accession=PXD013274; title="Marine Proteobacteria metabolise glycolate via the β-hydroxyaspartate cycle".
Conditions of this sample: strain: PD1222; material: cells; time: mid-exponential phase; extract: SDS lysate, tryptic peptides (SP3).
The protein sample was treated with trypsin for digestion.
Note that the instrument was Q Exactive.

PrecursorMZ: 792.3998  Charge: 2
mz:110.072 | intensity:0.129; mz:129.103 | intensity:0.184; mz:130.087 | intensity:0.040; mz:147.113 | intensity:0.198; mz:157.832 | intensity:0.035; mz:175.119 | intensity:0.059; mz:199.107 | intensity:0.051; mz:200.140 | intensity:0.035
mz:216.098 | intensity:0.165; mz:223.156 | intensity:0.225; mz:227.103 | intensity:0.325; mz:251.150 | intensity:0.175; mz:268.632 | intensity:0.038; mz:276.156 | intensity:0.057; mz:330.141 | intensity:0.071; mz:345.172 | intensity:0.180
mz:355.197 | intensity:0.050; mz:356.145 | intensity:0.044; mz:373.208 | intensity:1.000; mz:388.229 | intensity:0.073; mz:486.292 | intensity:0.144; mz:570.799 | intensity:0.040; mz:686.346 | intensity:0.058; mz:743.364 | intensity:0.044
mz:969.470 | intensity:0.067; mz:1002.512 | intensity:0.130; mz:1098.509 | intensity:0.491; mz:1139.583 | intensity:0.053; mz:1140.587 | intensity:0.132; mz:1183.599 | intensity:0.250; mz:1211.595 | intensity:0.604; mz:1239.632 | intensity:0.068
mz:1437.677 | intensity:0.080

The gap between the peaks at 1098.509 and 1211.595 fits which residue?
The distance between the peaks is 113.086, which fits the residue mass of leucine or isoleucine (L/I), 113.084.

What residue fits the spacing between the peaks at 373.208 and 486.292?
gap=113.084; residue=leucine or isoleucine (L/I); residue mass=113.084

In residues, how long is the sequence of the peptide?
The peptide has 14 residues.

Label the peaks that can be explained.
147.113 (y1 +K), 276.156 (y2 +E), 373.208 (y3 +P), 486.292 (y4 +L), 1239.632 (y11), 345.172 (b3 +GMR), 686.346 (b6 +PIM), 743.364 (b7 +G), 969.470 (b9 +PE), 1098.509 (b10 +E), 1211.595 (b11 +L), 1437.677 (b13 +PE), 129.103 (y1-H2O), 130.087 (y1-NH3), 355.197 (y3-H2O), 1183.599 (a11), 199.107 (internal-PE-CO), 227.103 (internal-PE), 356.145 (internal-PEE)

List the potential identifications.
{"GMRPIMGPEELPEK": 0.99}